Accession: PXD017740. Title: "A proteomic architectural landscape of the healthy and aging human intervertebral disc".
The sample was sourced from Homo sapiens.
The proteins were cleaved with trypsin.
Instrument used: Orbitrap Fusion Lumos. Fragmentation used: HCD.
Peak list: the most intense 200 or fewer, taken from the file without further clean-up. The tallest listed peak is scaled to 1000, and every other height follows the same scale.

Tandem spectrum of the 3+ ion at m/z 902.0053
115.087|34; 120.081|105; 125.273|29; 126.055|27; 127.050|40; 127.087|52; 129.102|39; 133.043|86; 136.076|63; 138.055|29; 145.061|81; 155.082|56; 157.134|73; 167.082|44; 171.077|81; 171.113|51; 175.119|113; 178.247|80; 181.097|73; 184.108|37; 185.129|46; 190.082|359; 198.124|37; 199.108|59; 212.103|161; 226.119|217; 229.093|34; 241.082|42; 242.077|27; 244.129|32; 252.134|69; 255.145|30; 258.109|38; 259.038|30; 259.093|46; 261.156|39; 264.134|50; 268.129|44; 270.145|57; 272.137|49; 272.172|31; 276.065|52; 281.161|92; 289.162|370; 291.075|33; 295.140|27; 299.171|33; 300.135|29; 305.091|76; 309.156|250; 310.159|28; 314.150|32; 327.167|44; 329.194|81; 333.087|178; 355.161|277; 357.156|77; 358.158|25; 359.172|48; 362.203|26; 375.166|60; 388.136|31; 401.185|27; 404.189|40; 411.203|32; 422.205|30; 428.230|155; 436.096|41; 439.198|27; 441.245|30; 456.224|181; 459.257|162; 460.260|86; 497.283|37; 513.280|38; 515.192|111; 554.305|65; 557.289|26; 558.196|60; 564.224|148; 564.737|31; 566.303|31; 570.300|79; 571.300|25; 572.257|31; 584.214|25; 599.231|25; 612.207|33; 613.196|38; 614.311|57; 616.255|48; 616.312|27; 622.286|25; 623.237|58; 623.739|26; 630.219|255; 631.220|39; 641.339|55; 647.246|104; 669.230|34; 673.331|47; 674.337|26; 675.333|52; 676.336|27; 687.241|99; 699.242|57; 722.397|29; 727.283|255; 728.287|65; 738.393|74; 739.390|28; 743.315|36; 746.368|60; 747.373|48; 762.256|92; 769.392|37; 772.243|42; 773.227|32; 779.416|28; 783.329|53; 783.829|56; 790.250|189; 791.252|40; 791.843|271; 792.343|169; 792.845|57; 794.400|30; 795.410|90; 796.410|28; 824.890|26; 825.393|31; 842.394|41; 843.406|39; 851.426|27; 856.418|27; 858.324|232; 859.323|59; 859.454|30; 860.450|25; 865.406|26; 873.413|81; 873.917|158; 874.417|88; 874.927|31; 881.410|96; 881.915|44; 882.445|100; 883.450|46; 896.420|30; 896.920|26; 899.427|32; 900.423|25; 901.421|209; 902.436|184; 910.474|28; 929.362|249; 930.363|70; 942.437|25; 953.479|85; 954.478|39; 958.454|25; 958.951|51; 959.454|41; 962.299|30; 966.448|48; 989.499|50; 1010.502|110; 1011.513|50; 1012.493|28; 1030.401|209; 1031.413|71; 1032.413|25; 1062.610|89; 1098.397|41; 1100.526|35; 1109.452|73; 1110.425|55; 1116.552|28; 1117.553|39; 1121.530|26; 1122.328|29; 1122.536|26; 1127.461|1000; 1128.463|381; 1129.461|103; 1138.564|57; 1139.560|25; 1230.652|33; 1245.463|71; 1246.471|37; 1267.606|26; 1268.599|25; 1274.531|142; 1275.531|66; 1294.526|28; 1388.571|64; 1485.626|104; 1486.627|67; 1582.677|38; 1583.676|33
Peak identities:
* 175.119 = y1
* 289.162 = y2
* 404.189 = y3
* 564.224 = y4
* 727.283 = y5
* 858.324 = y6
* 929.362 = y7
* 1030.401 = y8
* 1127.461 = y9
* 1274.531 = y10
* 1388.571 = y11
* 1485.626 = y12
* 743.315 = y12 2+
* 1582.677 = y13
* 791.843 = y13 2+
* 333.087 = b2
* 558.196 = b4
* 687.241 = b5
* 962.299 = b7
* 1122.328 = b8
* 272.137 = y2-NH3
* 1109.452 = y9-H2O
* 1110.425 = y9-NH3
* 783.329 = y13-NH3 2+
* 669.230 = b5-H2O
* 145.061 = a1
* 305.091 = a2
* 252.134 = internal PTA-H2O
* 270.145 = internal PTA
* 309.156 = internal PPN
* 355.161 = internal PQE
* 359.172 = internal PNF
* 401.185 = internal PTAM
* 436.096 = internal C(cam)DC(cam)
* 456.224 = internal PPNF
* 515.192 = internal C(cam)PQE
* 630.219 = internal PQEC(cam)D
* 790.250 = internal PQEC(cam)DC(cam)
* 120.081 = F immonium
* 133.043 = C(cam) immonium
* 136.076 = Y immonium
* 310.159 = internal PPN iso1
* 631.220 = internal PQEC(cam)D iso1
* 728.287 = y5 iso1
* 783.829 = y13-NH3 2+ iso1
* 791.252 = internal PQEC(cam)DC(cam) iso1
* 792.343 = y13 2+ iso1
* 792.845 = y13 2+ iso2
* 859.323 = y6 iso1
* 930.363 = y7 iso1
* 1128.463 = y9 iso1
* 1129.461 = y9 iso2
* 1275.531 = y10 iso1
* 1486.627 = y12 iso1
* 1583.676 = y13 iso1
Best hit: (cam)-DC(cam)PQEC(cam)DC(cam)PPNFPTAMYC(cam)DNR
P(correct): 0.65
Next best: DC(cam)PQEC(cam)D(cam)C(cam)PPNFPTAMYC(cam)DNR - 0.05
The doubt is over which residue is modified.